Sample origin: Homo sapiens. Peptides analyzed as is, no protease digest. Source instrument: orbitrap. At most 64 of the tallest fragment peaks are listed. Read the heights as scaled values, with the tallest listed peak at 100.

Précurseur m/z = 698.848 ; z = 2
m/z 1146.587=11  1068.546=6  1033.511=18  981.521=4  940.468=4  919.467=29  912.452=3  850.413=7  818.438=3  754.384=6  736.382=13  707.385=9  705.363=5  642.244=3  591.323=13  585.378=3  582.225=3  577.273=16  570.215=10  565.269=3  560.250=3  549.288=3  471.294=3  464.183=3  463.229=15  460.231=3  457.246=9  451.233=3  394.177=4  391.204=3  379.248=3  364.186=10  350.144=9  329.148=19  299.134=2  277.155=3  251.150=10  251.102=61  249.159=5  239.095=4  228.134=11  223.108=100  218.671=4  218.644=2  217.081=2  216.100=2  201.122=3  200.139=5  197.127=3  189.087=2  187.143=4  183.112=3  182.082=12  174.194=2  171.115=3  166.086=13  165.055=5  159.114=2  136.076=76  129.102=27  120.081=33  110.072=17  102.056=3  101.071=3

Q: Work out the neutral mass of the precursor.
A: Computed: 1395.681 Da. Method: (m/z − 1.00728) × 2.

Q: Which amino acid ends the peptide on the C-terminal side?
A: Phenylalanine [F].

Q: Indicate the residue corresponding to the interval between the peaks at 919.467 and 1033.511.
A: The difference is 114.044, which corresponds to asparagine (N), residue mass 114.043.

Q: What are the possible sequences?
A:
1. SYINPDHLKYF (0.99)

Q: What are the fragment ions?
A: 166.086 [y1], 329.148 [y2], 457.246 [y3], 707.385 [y5], 919.467 [y7], 460.231 [y7++], 1033.511 [y8], 1146.587 [y9], 251.102 [b2], 364.186 [b3], 1068.546 [b9], 451.233 [y7-H2O++], 223.108 [a2], 200.139 [internal-IN-CO], 228.134 [internal-IN], 249.159 [internal-YI-CO], 251.150 [internal-HL], 277.155 [internal-YI], 350.144 [internal-PDH], 379.248 [internal-HLK], 463.229 [internal-PDHL], 591.323 [internal-PDHLK], 754.384 [internal-PDHLKY], 110.072 [imm(H)], 120.081 [imm(F)], 136.076 [imm(Y)]